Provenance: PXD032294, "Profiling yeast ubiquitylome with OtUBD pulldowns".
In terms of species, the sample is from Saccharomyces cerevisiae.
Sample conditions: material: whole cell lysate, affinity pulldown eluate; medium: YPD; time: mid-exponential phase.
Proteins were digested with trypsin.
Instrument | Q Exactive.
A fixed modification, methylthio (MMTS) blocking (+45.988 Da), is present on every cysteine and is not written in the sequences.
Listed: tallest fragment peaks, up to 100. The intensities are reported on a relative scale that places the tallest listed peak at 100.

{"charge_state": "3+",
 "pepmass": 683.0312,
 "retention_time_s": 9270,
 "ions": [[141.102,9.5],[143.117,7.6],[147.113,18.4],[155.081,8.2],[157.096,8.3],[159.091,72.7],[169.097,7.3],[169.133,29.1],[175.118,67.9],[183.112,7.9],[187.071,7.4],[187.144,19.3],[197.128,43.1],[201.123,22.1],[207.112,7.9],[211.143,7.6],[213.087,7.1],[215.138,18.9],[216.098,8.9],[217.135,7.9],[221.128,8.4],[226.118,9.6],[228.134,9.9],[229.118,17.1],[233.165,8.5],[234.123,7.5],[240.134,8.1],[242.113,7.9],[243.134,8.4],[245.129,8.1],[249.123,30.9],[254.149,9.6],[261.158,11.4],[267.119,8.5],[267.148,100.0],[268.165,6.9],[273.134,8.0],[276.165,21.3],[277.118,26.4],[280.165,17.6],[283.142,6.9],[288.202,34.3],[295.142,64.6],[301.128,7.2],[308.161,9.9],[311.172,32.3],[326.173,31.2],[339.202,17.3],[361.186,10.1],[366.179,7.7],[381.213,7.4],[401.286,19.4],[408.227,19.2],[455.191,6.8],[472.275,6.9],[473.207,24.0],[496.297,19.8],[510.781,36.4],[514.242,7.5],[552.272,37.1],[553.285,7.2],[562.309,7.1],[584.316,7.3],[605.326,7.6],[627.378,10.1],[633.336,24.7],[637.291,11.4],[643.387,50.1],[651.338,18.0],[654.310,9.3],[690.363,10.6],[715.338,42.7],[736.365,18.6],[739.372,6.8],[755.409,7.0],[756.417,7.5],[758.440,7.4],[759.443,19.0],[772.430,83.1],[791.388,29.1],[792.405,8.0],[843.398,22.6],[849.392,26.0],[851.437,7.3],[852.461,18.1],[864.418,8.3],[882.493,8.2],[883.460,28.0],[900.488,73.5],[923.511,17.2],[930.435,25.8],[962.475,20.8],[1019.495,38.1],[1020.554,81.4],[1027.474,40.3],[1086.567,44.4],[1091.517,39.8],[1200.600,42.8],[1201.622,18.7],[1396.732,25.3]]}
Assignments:
175.118	y1 +R
288.202	y2 +I
401.286	y3 +I
643.387	y5 +NQ
772.430	y6 +E
900.488	y7 +Q
1086.567	y8 +W
1200.600	y9 +N
1396.732	y11 +PV
295.142	b2 +FF
408.227	b3 +L
755.409	y6-NH3
883.460	y7-NH3
633.336	b6-H2O
267.148	a2
268.165	int(APV)
311.172	int(PVN)
159.091	W immonium
Best hit: FFLATAPVNWQENQIIR
Conf.: 0.99
Modifications: none
Formula: C96H143N25O25
Calculated mass: 2046.0687 Da
Precursor error: +1.5 ppm
Backbone bonds with an ion: 11 of 16
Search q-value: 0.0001
From protein: Protein STE12 (STE12, P13574)
Residues: 45-61
Precursor neutral mass: 2046.072 Da
Order not fixed by the main ion series: A4-A6, P7-V8, N13-Q14